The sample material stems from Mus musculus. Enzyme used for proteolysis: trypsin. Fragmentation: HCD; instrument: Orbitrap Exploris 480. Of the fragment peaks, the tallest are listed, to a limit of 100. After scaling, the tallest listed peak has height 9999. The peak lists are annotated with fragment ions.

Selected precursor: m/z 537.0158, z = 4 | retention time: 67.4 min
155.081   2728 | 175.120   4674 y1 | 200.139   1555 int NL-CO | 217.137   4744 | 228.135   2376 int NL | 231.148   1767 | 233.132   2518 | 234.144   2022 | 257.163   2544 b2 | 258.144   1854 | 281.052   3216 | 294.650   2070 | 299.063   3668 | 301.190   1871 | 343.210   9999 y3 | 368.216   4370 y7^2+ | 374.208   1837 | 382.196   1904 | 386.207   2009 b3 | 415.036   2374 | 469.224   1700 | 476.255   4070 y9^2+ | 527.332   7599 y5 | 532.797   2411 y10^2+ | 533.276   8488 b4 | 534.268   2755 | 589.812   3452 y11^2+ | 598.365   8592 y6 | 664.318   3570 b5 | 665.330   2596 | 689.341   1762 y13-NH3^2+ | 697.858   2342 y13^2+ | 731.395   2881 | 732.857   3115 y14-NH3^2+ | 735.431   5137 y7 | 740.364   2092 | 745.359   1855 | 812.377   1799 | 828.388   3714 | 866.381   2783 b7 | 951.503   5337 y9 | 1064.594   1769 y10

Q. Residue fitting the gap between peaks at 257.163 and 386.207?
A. For a gap of 129.044, the match is glutamate (E), with residue mass 129.043.

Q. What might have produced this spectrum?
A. KQEFMSDTNLSEHAAIPAR
Confidence: 99%